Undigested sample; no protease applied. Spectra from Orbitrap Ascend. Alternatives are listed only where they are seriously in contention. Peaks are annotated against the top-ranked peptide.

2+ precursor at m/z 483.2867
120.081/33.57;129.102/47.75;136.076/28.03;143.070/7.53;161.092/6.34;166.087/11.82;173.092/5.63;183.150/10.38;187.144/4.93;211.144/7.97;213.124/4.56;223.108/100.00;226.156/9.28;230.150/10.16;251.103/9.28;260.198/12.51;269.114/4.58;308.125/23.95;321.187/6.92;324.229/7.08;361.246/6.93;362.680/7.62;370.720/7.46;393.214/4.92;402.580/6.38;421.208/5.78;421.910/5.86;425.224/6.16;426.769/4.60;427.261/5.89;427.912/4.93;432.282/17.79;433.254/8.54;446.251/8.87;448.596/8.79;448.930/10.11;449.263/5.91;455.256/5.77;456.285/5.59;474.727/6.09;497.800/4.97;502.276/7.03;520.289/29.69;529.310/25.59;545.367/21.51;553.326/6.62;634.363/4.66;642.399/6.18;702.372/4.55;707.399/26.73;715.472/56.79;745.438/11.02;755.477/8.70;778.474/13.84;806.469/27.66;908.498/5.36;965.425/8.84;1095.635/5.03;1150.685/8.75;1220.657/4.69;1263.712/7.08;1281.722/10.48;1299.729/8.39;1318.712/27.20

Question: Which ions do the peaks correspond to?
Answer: 136.076 -> imm(Y); 223.108 -> a2; 251.103 -> b2; 260.198 -> y2; 308.125 -> b3; 361.246 -> y3; 393.214 -> a4; 421.208 -> b4; 432.282 -> y4; 545.367 -> y5; 715.472 -> y7

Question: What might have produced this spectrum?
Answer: SYGLIATKI
ID confidence: firm, 99%
Competing matches: none
Apparently also in the isolation window: RYLSPKYIKMF, 3+, precursor 482.61. Ions: 166.087 -> y1; 425.224 -> y3; 433.254 -> b3; 520.289 -> b4; 745.438 -> b6; 908.498 -> b7